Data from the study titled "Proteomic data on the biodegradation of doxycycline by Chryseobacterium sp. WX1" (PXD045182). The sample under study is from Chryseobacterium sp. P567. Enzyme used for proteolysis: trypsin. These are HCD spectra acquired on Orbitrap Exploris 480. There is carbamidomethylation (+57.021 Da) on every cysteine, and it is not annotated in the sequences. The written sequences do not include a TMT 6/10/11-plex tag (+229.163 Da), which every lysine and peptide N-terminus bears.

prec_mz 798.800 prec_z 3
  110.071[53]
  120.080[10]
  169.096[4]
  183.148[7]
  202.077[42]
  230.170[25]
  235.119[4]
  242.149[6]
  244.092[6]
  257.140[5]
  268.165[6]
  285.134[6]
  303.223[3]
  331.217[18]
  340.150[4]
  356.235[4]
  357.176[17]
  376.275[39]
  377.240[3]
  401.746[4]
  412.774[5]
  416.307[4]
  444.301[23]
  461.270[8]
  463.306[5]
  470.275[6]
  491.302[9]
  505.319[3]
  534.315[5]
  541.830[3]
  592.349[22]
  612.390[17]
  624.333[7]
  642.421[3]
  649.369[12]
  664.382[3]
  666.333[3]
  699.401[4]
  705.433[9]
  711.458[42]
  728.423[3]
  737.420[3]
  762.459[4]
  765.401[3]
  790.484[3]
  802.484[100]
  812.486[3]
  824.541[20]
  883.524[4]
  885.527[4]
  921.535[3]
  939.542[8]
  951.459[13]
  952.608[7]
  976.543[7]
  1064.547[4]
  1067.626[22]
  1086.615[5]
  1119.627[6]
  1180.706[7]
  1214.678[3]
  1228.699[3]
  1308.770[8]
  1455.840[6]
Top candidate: TIPAVLQDIQFHPITDK
Confidence: 0.99
Mods: only the fixed ones; Molecular formula: C105[13C]8H182N24[15N]2O30; Theoretical neutral mass: 2393.3724 Da; Intensity explained: 77%; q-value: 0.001; Measured neutral mass: 2393.378 Da
Peaks accounted for: 110.071 immonium H; 120.080 immonium F; 169.096 int. PA; 230.170 intact tag; 235.119 int. HP; 242.149 int. LQ; 244.092 int. QD; 257.140 int. FH-CO; 268.165 int. PAV; 285.134 int. FH; 303.223 a(1); 331.217 b(1); 357.176 int. LQD; 376.275 y(1); 401.746 y(5) 2+; 416.307 a(2); 444.301 b(2); 461.270 y(6)-H2O 2+; 470.275 y(6) 2+; 491.302 y(2); 592.349 y(3); 612.390 b(4); 624.333 int. PAVLQD; 664.382 y(9) 2+; 705.433 y(4); 711.458 b(5); 802.484 y(5); 824.541 b(6); 921.535 y(6)-H2O; 939.542 y(6); 952.608 b(7); 1067.626 b(8); 1086.615 y(7); 1180.706 b(9); 1214.678 y(8); 1308.770 b(10); 1455.840 b(11)